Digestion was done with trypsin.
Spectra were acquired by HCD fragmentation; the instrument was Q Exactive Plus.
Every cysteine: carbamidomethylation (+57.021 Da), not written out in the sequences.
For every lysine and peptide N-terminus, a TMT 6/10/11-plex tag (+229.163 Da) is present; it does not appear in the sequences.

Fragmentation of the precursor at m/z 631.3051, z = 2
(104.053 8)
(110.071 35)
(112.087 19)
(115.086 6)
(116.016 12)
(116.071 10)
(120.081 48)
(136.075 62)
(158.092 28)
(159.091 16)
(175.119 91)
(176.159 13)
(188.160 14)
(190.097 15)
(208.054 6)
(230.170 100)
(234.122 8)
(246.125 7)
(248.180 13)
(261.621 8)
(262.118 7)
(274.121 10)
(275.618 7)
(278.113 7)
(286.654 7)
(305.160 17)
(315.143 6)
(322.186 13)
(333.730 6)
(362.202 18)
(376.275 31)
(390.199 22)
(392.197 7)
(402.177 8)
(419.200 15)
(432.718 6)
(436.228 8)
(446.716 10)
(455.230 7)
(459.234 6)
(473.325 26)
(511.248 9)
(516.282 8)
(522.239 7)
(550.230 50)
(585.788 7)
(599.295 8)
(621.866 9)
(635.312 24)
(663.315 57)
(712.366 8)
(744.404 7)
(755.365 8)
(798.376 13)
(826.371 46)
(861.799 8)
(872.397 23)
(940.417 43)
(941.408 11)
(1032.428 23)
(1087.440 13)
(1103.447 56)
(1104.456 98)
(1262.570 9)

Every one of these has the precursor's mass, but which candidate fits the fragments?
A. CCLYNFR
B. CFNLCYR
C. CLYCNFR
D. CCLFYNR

Candidate A, CCLYNFR. Matched fragment ions of the b and y series: 11 for A, 3 for B, 7 for C and 7 for D.

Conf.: 99%
What each peak is: {"112.087": "immonium R-NH3", "120.081": "immonium F", "136.075": "immonium Y", "158.092": "y1-NH3", "175.119": "y1", "230.170": "tag ion", "234.122": "internal NF-CO", "246.125": "internal CL-CO", "262.118": "internal NF", "274.121": "internal CL", "278.113": "internal YN", "305.160": "y2-NH3", "322.186": "y2", "362.202": "a1", "390.199": "b1", "419.200": "y3-NH3", "436.228": "y3", "522.239": "a2", "550.230": "b2", "599.295": "y4", "635.312": "a3", "663.315": "b3", "712.366": "y5", "798.376": "a4", "826.371": "b4", "872.397": "y6", "940.417": "b5"}